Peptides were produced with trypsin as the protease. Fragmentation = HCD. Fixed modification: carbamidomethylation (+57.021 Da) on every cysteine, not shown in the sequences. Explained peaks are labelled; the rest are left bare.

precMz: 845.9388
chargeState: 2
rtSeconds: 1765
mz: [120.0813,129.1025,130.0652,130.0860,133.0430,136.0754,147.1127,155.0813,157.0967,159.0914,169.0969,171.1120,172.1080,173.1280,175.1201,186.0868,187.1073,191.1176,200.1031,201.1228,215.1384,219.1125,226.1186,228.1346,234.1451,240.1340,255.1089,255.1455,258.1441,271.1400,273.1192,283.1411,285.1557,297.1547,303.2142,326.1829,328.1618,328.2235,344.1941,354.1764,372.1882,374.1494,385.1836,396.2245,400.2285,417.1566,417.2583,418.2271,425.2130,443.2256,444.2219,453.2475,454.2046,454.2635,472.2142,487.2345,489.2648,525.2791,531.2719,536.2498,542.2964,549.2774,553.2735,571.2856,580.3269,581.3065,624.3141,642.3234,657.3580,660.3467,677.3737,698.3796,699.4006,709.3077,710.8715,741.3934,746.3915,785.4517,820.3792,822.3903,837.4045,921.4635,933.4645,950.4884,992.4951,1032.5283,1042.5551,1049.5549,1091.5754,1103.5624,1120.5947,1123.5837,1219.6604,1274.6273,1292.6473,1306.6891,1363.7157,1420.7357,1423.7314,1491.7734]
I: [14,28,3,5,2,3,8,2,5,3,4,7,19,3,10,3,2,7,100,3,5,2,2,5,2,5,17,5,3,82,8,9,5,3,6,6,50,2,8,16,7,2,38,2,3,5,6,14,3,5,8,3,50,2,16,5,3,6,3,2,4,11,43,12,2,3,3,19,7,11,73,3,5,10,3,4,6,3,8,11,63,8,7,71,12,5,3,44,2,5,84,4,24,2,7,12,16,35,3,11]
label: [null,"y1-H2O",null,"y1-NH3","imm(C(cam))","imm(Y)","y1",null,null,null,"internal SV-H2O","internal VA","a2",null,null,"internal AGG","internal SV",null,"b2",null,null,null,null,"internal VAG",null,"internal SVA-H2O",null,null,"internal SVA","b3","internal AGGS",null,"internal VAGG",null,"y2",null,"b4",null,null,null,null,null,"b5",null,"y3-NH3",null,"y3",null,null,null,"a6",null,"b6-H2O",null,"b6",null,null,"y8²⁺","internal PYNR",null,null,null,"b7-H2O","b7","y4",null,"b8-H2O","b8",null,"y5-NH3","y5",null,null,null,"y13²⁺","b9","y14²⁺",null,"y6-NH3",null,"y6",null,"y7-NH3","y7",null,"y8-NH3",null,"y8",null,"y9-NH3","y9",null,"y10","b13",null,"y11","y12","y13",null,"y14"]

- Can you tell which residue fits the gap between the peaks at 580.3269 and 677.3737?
  The match is proline (P): gap 97.0468, residue mass 97.0528.

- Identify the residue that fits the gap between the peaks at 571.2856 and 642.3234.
  The observed gap, 71.0378, agrees with the residue mass of alanine (A), 71.0371.

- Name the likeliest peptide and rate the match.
  [Carbamyl]-GVAGGSVAVLCPYNRK
Match probability: 99%

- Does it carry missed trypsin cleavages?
  Missed after R15; count 1.

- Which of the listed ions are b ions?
  b2, b3, b4, b5, b6, b7, b8, b9 and b13.

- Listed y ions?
  y1, y2, y3, y4, y5, y6, y7, y8, y9, y10, y11, y12, y13 and y14.

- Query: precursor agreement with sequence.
  The error is +0.6 ppm relative to the theoretical m/z of 845.9383.